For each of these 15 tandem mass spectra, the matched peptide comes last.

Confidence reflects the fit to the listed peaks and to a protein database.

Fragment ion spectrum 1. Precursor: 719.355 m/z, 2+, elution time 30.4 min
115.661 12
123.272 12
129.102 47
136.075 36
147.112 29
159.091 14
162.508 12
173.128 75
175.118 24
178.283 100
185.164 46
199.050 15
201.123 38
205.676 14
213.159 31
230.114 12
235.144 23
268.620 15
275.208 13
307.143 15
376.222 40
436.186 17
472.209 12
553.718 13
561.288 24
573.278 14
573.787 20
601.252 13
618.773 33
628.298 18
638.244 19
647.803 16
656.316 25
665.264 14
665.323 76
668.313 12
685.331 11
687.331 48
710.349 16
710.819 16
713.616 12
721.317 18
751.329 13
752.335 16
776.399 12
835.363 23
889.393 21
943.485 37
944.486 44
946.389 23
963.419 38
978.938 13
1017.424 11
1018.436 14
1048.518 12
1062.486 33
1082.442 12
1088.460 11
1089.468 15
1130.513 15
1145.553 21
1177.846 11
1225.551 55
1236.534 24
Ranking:
#1 VIYVQNC(cam)PETSK [confident, 99%]
Mods: carbamidomethylation on C7
Formula: C62H100N16O21S
Neutral mass: 1436.695 Da
Peaks accounted for: 147.112: y1, 561.288: y5, 721.317: y6, 835.363: y7, 963.419: y8, 1062.486: y9, 1225.551: y10, 213.159: b2, 376.222: b3, 129.102: y1-H2O, 946.389: y8-NH3, 185.164: a2, 710.349: precursor-H2O^2, 136.075: immonium Y

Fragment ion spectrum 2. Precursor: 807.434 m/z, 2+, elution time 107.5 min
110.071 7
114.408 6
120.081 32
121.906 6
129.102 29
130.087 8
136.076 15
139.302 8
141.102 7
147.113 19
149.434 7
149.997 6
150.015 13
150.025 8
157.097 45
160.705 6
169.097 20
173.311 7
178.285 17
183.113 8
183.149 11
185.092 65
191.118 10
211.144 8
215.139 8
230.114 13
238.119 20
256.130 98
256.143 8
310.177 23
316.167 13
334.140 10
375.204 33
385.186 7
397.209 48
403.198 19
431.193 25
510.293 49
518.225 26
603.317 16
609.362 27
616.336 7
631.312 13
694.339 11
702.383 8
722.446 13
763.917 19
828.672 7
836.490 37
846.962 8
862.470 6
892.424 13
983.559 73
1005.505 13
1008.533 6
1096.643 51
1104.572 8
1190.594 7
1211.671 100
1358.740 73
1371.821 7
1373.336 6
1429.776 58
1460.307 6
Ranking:
#1 SPAFDLFNLVLSYK [confident, 99%]
Mods: none
Formula: C78H116N16O21
Neutral mass: 1612.853 Da
Peaks accounted for: 147.113: y1, 310.177: y2, 397.209: y3, 510.293: y4, 609.362: y5, 722.446: y6, 836.490: y7, 983.559: y8, 1096.643: y9, 1211.671: y10, 1358.740: y11, 1429.776: y12, 763.917: y13^2, 185.092: b2, 256.130: b3, 403.198: b4, 518.225: b5, 631.312: b6, 892.424: b8, 1005.505: b9, 1104.572: b10, 129.102: y1-H2O, 130.087: y1-NH3, 238.119: b3-H2O, 385.186: b4-H2O, 157.097: a2, 375.204: a4, 603.317: a6, 141.102: int(PA-CO), 169.097: int(PA), 316.167: int(PAF), 334.140: int(AFD), 431.193: int(PAFD), 120.081: immonium F, 136.076: immonium Y

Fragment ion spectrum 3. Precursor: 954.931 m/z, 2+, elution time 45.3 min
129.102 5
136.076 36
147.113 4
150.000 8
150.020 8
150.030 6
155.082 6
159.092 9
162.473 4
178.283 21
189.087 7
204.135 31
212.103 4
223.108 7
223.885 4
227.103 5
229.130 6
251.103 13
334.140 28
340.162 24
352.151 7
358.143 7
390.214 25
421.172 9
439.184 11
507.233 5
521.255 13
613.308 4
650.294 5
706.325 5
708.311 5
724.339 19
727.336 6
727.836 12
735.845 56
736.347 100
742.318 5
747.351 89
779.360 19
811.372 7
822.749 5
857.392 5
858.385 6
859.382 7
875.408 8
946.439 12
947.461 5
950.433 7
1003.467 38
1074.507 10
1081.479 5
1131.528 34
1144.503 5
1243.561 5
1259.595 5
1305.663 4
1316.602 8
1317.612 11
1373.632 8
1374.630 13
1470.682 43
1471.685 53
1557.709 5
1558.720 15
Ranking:
#1 TSYSPGGQGAGAQPEMWGK [confident, 99%]
Mods: none
Formula: C82H121N23O28S
Neutral mass: 1907.847 Da
Peaks accounted for: 147.113: y1, 204.135: y2, 390.214: y3, 521.255: y4, 650.294: y5, 747.351: y6, 875.408: y7, 946.439: y8, 1003.467: y9, 1074.507: y10, 1131.528: y11, 1259.595: y12, 1316.602: y13, 1373.632: y14, 1470.682: y15, 735.845: y15^2, 1557.709: y16, 779.360: y16^2, 189.087: b2, 352.151: b3, 439.184: b4, 129.102: y1-H2O, 857.392: y7-H2O, 858.385: y7-NH3, 727.336: y15-NH3^2, 334.140: b3-H2O, 421.172: b4-H2O, 1144.503: b13-H2O, 155.082: int(PG), 212.103: int(PGG), 223.108: int(SY-CO), 227.103: int(PE), 251.103: int(SY), 340.162: int(PGGQ), 358.143: int(PEM), 136.076: immonium Y, 159.092: immonium W, 859.382: y7-NH3 M+1, 1317.612: y13 M+1, 1374.630: y14 M+1, 1471.685: y15 M+1

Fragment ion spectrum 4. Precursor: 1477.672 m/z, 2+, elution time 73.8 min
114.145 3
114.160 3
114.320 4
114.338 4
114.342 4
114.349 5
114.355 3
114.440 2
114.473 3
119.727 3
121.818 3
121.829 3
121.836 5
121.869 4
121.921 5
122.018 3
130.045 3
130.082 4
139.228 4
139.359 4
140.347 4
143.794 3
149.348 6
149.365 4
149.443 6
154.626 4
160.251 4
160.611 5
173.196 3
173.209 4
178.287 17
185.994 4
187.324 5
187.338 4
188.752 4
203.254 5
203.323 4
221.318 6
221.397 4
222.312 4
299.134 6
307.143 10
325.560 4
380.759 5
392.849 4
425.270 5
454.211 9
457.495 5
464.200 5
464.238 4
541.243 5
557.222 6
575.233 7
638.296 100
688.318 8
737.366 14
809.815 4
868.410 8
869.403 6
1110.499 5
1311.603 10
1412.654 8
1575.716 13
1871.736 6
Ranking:
#1 SQTEEITSTTDSVYTGGTEVMVPSFC(cam)K [fairly confident, 90%]
Mods: carbamidomethylation on C26
Formula: C124H196N30O49S2
Neutral mass: 2953.329 Da
Peaks accounted for: 307.143: y2, 454.211: y3, 541.243: y4, 638.296: y5, 737.366: y6, 868.410: y7, 1311.603: y12, 1412.654: y13, 1575.716: y14, 575.233: b5, 688.318: b6, 299.134: b3-H2O, 557.222: b5-H2O

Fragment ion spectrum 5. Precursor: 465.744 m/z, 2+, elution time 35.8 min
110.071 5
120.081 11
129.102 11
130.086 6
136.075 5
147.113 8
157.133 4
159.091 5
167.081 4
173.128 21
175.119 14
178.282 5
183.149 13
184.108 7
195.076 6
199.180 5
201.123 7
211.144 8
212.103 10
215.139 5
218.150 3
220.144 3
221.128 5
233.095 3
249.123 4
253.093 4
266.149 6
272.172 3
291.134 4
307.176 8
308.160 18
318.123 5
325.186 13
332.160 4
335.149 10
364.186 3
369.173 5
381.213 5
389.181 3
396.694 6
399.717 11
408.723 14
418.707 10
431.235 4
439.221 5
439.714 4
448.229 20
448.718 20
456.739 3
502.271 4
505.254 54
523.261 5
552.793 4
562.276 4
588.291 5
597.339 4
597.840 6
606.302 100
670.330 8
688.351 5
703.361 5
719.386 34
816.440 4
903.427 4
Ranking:
#1 NPLTGLC(cam)R [confident, 99%]
Mods: carbamidomethylation on C7
Formula: C38H67N13O12S
Neutral mass: 929.473 Da
Peaks accounted for: 175.119: y1, 335.149: y2, 448.229: y3, 505.254: y4, 606.302: y5, 719.386: y6, 816.440: y7, 408.723: y7^2, 212.103: b2, 325.186: b3, 318.123: y2-NH3, 588.291: y5-H2O, 399.717: y7-H2O^2, 195.076: b2-NH3, 307.176: b3-H2O, 308.160: b3-NH3, 184.108: a2, 456.739: precursor-H2O^2, 183.149: int(PL-CO), 211.144: int(PL), 215.139: int(LT)

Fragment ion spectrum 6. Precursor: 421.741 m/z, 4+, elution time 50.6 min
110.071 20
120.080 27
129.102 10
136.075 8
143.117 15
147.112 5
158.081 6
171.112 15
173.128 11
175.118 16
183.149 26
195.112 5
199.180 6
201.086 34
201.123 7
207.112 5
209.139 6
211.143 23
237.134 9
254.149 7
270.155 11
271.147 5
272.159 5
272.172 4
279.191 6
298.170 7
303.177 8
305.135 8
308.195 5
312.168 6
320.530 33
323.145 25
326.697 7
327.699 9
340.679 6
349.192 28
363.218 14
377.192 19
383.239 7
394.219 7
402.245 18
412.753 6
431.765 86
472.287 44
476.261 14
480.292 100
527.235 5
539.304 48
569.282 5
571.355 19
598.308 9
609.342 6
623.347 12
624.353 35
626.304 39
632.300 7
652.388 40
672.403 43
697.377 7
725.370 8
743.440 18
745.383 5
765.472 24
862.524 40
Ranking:
#1 GQHVFGVPPLIHVQR [confident, 99%]
Mods: none
Formula: C78H122N24O18
Neutral mass: 1682.935 Da
Peaks accounted for: 175.118: y1, 303.177: y2, 402.245: y3, 539.304: y4, 270.155: y4^2, 652.388: y5, 326.697: y5^2, 765.472: y6, 383.239: y6^2, 862.524: y7, 431.765: y7^2, 480.292: y8^2, 320.530: y8^3, 323.145: b3, 569.282: b5, 626.304: b6, 725.370: b7, 305.135: b3-H2O, 598.308: a6, 697.377: a7, 183.149: int(PL-CO), 195.112: int(PP), 209.139: int(HV-CO), 211.143: int(PL), 237.134: int(HV), 254.149: int(GVP), 308.195: int(PPL), 110.071: immonium H, 120.080: immonium F

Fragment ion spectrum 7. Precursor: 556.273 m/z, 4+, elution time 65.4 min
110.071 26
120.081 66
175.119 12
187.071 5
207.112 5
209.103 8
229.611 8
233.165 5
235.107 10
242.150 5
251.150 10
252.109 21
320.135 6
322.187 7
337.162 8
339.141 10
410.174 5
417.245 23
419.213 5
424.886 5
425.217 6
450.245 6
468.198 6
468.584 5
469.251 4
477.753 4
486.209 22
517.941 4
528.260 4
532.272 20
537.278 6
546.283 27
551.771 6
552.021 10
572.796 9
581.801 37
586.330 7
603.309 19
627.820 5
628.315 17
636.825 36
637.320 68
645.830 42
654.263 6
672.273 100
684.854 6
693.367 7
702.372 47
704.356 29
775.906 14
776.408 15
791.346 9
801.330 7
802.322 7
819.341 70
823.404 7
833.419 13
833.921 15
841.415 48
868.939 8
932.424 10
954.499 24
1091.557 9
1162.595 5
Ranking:
#1 HNSFADFLQAHLHTADLER [confident, 99%]
Mods: none
Formula: C98H144N30O30
Neutral mass: 2221.063 Da
Peaks accounted for: 175.119: y1, 417.245: y3, 532.272: y4, 603.309: y5, 704.356: y6, 841.415: y7, 954.499: y8, 477.753: y8^2, 1091.557: y9, 546.283: y9^2, 1162.595: y10, 581.801: y10^2, 645.830: y11^2, 702.372: y12^2, 468.584: y12^3, 775.906: y13^2, 833.419: y14^2, 868.939: y15^2, 252.109: b2, 339.141: b3, 486.209: b4, 672.273: b6, 819.341: b7, 410.174: b7^2, 932.424: b8, 823.404: y7-H2O, 537.278: y9-H2O^2, 572.796: y10-H2O^2, 636.825: y11-H2O^2, 637.320: y11-NH3^2, 693.367: y12-H2O^2, 468.198: b4-H2O, 654.263: b6-H2O, 801.330: b7-H2O, 802.322: b7-NH3, 791.346: a7, 551.771: precursor-H2O^4, 552.021: precursor-NH3^4, 187.071: int(AD), 207.112: int(SF-CO), 209.103: int(AH), 235.107: int(SF), 242.150: int(LQ), 251.150: int(HL), 322.187: int(AHL), 337.162: int(QAH), 450.245: int(LQAH), 110.071: immonium H, 120.081: immonium F, 776.408: y13^2 M+1, 833.921: y14^2 M+1

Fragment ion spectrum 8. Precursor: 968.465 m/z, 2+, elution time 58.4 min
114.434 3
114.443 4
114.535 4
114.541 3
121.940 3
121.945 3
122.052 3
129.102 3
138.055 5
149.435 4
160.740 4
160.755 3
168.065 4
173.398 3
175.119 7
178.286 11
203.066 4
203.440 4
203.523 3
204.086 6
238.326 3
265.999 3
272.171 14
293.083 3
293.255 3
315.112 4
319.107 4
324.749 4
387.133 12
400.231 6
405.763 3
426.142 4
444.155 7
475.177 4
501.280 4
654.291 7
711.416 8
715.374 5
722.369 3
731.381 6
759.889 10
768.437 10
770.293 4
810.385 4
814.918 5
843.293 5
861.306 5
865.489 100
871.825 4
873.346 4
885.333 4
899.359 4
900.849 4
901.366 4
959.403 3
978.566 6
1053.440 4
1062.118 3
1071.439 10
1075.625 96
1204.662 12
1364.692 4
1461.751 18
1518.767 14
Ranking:
#1 DSSQGPC(cam)EPLPGPLTQPR [confident, 99%]
Mods: carbamidomethylation on C7
Formula: C81H130N24O29S
Neutral mass: 1934.915 Da
Peaks accounted for: 175.119: y1, 272.171: y2, 400.231: y3, 501.280: y4, 711.416: y6, 768.437: y7, 865.489: y8, 978.566: y9, 1075.625: y10, 1204.662: y11, 1364.692: y12, 1461.751: y13, 731.381: y13^2, 1518.767: y14, 759.889: y14^2, 203.066: b2, 475.177: b5, 861.306: b8, 1071.439: b10, 722.369: y13-H2O^2, 814.918: y15-H2O^2, 843.293: b8-H2O, 1053.440: b10-H2O, 315.112: int(GPC(cam)), 387.133: int(PC(cam)E), 444.155: int(GPC(cam)E)

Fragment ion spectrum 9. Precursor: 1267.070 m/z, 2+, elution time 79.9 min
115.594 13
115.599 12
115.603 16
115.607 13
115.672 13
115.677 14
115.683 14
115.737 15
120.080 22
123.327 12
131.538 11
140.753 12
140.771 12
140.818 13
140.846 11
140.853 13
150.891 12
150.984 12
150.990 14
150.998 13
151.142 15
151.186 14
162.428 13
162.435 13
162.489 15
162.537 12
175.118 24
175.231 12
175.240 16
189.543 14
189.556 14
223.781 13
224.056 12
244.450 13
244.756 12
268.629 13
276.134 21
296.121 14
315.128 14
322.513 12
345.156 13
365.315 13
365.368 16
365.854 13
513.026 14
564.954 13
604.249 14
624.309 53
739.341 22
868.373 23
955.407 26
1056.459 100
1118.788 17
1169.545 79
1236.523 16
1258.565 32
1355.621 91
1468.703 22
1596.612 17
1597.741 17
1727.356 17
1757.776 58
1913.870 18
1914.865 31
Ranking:
#1 QSFQEGVC(cam)EIWLTSEDTGAYGR [confident, 99%]
Mods: carbamidomethylation on C8
Formula: C109H161N29O39S
Neutral mass: 2532.125 Da
Peaks accounted for: 175.118: y1, 624.309: y6, 739.341: y7, 868.373: y8, 955.407: y9, 1056.459: y10, 1169.545: y11, 1355.621: y12, 1468.703: y13, 1597.741: y14, 1757.776: y15, 1913.870: y17, 345.156: b3-H2O, 1258.565: precursor-NH3^2, 276.134: int(FQ), 315.128: int(QEG), 120.080: immonium F, 1914.865: y17 M+1

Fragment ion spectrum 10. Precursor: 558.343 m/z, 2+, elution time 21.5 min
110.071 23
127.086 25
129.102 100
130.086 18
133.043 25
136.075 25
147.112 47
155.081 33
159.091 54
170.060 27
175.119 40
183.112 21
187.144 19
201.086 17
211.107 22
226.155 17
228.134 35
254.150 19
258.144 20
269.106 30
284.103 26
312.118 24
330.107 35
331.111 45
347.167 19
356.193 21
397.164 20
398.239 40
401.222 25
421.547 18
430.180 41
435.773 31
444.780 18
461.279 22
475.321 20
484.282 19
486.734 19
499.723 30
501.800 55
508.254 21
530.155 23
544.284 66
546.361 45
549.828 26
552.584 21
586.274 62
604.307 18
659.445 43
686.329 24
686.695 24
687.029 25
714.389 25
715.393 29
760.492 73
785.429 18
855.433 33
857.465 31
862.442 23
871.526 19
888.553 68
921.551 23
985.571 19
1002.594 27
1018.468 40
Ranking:
#1 LNQTIASLKK [confident, 99%]
Mods: none
Formula: C49H90N14O15
Neutral mass: 1114.671 Da
Peaks accounted for: 147.112: y1, 475.321: y4, 546.361: y5, 659.445: y6, 760.492: y7, 888.553: y8, 444.780: y8^2, 1002.594: y9, 501.800: y9^2, 228.134: b2, 356.193: b3, 129.102: y1-H2O, 130.086: y1-NH3, 871.526: y8-NH3, 435.773: y8-H2O^2, 985.571: y9-NH3, 211.107: b2-NH3, 549.828: precursor-NH3^2

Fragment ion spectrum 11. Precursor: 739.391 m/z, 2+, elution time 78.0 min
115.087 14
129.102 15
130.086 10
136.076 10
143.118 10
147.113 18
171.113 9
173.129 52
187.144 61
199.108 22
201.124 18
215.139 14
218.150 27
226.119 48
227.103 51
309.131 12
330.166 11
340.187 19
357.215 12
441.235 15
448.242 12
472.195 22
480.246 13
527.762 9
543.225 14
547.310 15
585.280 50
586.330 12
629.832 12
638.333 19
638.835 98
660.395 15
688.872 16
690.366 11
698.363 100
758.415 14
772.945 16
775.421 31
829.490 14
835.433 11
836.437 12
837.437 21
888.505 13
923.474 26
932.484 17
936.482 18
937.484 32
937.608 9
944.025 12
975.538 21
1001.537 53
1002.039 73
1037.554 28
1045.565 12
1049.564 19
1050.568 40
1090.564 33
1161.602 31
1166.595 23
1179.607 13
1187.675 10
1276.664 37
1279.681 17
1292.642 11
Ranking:
#1 TPIESLFIEATEK [fairly confident, 90%]
Mods: none
Formula: C67H108N14O23
Neutral mass: 1476.767 Da
Peaks accounted for: 147.113: y1, 448.242: y4, 690.366: y6, 837.437: y7, 1037.554: y9, 1166.595: y10, 1279.681: y11, 688.872: y12^2, 199.108: b2, 441.235: b4, 129.102: y1-H2O, 130.086: y1-NH3, 171.113: a2

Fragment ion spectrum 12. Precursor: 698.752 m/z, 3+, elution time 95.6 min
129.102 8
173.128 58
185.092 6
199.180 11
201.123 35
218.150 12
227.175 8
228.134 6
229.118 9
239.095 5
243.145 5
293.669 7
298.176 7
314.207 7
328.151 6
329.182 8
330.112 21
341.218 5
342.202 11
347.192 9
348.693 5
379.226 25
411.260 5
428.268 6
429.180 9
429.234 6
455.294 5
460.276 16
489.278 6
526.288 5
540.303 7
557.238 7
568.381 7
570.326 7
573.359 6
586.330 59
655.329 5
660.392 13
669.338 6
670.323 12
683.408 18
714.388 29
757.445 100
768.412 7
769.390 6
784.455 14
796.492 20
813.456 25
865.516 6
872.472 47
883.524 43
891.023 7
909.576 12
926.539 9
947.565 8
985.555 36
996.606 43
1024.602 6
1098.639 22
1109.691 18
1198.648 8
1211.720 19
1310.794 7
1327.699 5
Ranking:
#1 SLIDLNKVILLDPSIIEAK [confident, 99%]
Mods: none
Formula: C96H168N22O29
Neutral mass: 2093.234 Da
Peaks accounted for: 218.150: y2, 347.192: y3, 460.276: y4, 573.359: y5, 660.392: y6, 757.445: y7, 379.226: y7^2, 872.472: y8, 985.555: y9, 1098.639: y10, 1211.720: y11, 1310.794: y12, 891.023: y16^2, 947.565: y17^2, 201.123: b2, 314.207: b3, 429.234: b4, 784.455: b7, 883.524: b8, 996.606: b9, 1109.691: b10, 129.102: y1-H2O, 329.182: y3-H2O, 865.516: b8-H2O, 173.128: a2, 185.092: int(PS), 199.180: int(LI-CO), 227.175: int(LI), 228.134: int(LN), 229.118: int(ID), 243.145: int(NK), 298.176: int(PSI), 342.202: int(LID), 411.260: int(PSII), 455.294: int(LNKV), 540.303: int(PSIIE)

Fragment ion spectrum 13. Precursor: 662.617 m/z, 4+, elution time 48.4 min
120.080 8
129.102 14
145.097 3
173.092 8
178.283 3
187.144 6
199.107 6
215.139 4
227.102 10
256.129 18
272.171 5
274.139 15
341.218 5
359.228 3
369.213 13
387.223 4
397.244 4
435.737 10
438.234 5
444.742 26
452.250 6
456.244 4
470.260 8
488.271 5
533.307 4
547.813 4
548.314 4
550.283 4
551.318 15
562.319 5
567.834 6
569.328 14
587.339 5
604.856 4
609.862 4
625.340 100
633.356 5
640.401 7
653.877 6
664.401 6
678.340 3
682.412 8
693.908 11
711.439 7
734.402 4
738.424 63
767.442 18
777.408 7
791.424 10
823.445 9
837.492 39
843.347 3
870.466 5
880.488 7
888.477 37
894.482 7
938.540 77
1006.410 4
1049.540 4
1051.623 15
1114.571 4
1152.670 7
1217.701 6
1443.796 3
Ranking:
#1 STKPLLAPKPQGPAFPEPGTATGSGIK [fairly confident, 90%]
Mods: none
Formula: C120H195N31O36
Neutral mass: 2646.439 Da
Peaks accounted for: 562.319: y6, 633.356: y7, 734.402: y8, 791.424: y9, 888.477: y10, 444.742: y10^2, 1114.571: y12, 640.401: b6, 711.439: b7, 609.862: b12^2, 693.908: b14^2, 767.442: b15^2, 880.488: b17^2, 129.102: y1-H2O, 387.223: y4-NH3, 870.466: y10-H2O, 435.737: y10-H2O^2, 199.107: b4-NH3^2, 256.129: int(PGT), 274.139: int(TAT), 120.080: immonium F

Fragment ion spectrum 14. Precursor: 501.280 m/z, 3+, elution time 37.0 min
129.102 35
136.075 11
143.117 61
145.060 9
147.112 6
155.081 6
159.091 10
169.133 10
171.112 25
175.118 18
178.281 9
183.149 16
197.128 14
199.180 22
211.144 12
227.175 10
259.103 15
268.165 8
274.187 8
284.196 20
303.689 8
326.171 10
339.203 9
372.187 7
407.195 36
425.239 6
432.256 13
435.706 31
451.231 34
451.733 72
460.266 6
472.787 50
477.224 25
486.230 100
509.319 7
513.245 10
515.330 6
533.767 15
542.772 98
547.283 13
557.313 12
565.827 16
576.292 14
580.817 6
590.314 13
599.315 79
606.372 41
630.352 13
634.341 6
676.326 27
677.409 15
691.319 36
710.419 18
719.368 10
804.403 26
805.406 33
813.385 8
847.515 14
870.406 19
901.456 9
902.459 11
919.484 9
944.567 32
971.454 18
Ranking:
#1 SGNLWPGLAPPHKK [confident, 99%]
Mods: none
Formula: C70H108N20O17
Neutral mass: 1500.818 Da
Peaks accounted for: 147.112: y1, 509.319: y4, 606.372: y5, 303.689: y5^2, 677.409: y6, 847.515: y8, 944.567: y9, 472.787: y9^2, 565.827: y10^2, 145.060: b2, 259.103: b3, 372.187: b4, 129.102: y1-H2O, 557.313: y10-NH3^2, 159.091: immonium W

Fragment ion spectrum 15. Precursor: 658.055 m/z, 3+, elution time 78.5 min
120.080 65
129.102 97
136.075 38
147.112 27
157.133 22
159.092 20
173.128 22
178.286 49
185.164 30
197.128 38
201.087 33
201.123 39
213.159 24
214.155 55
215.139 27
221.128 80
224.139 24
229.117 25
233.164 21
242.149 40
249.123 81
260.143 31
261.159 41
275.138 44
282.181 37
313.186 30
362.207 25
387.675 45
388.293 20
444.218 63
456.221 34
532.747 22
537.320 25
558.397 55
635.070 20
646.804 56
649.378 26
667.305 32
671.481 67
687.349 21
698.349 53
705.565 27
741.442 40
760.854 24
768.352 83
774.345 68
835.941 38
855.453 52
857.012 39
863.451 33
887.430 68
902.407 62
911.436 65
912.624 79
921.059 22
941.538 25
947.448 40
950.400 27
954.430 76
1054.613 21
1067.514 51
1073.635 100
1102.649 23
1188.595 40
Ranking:
#1 MKLTQTDELGALLAVLKK [confident, 99%]
Mods: none
Formula: C88H158N22O26S
Neutral mass: 1971.143 Da
Peaks accounted for: 147.112: y1, 388.293: y3, 558.397: y5, 671.481: y6, 912.624: y9, 857.012: y16^2, 921.059: y17^2, 260.143: b2, 947.448: b8, 1188.595: b11, 129.102: y1-H2O

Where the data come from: This sample is of Homo sapiens origin. Protease for the digest: trypsin. Peptides were fragmented with HCD and the spectra were recorded on Orbitrap Fusion Lumos.